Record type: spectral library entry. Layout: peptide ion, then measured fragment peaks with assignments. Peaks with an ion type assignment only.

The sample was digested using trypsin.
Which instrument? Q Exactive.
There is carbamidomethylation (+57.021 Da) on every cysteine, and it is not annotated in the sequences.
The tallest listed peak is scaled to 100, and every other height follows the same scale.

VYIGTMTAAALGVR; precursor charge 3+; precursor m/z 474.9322
1047.56 | 8.88 y11
758.45 | 29.49 y8
657.41 | 44.82 y7
586.37 | 60.60 y6
515.33 | 66.11 y5
444.29 | 58.40 y4
427.27 | 8.23 y4-NH3
331.21 | 72.17 y3
314.18 | 16.31 y3-NH3
272.16 | 8.70 internal-IGT
263.14 | 28.49 b2
257.16 | 8.35 y2-NH3
254.15 | 9.64 internal-IGT-H2O
235.14 | 60.74 a2
175.12 | 51.07 y1
173.09 | 6.56 internal-TA
171.11 | 9.50 internal-IG
157.10 | 10.11 internal-GV
143.08 | 9.01 internal-AA
136.08 | 100.00 Imm-Y
129.10 | 72.80 internal-GV-CO
115.09 | 13.88 internal-AA-CO
104.05 | 21.70 Imm-M
Match confidence: high, 99%

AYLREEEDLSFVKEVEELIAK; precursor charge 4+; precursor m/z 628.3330
1391.77 | 7.06 y12
1119.53 | 9.94 b9
1091.53 | 7.37 a9
1058.61 | 29.71 y9
1006.45 | 44.70 b8
930.52 | 15.73 y8
801.48 | 8.84 y7
762.38 | 6.15 b6
702.40 | 6.74 y6
528.28 | 4.39 internal-LREE
444.32 | 4.33 y4
372.18 | 4.32 internal-EEL
358.16 | 4.84 internal-EDL
331.24 | 7.31 y3
259.09 | 6.05 internal-EE
235.11 | 21.07 b2
228.17 | 5.28 internal-VK
218.15 | 30.37 y2
207.11 | 77.05 a2
201.12 | 10.96 y2-NH3
200.14 | 5.21 y2-H2O
147.11 | 17.35 y1
136.08 | 100.00 Imm-Y
130.09 | 12.29 y1-NH3
129.10 | 57.37 y1-H2O
120.08 | 39.04 Imm-F
102.06 | 10.55 Imm-E
Match confidence: high, 99%